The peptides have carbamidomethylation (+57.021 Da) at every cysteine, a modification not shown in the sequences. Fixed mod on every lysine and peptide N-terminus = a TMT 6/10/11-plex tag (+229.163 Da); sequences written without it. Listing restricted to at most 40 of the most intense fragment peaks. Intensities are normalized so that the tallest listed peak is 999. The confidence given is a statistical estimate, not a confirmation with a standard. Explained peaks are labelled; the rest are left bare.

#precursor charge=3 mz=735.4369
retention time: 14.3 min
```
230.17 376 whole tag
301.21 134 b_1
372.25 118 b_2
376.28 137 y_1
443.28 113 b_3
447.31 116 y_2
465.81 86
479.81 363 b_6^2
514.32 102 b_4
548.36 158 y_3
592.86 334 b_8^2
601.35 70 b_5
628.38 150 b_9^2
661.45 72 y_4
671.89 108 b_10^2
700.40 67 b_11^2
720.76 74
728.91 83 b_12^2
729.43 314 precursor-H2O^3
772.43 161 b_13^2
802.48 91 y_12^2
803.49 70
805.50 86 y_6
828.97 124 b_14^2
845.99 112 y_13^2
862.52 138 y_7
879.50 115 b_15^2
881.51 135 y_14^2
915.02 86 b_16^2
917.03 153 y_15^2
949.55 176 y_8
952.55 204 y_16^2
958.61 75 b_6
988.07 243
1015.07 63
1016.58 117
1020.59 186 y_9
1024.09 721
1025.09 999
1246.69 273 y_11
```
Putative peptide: AAAASKPEASGGSLTAK
Probability: 0.99
Chemical formula: C87[13C]12H169N22[15N]3O30
Theoretical neutral mass: 2203.2781 Da
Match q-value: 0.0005
Organism: Chlamydomonas reinhardtii
Precursor neutral mass: 2203.289 Da

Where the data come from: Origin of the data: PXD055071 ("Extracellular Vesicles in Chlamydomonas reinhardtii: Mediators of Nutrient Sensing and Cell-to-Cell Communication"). This sample is of Chlamydomonas reinhardtii origin. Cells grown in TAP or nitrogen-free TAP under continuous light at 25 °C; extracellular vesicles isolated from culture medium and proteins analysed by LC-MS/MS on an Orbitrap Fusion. Sample conditions: material: extracellular vesicles from culture medium. Protein cleavage by trypsin. Mass spectrometer: Orbitrap Fusion. Fragmentation method: HCD.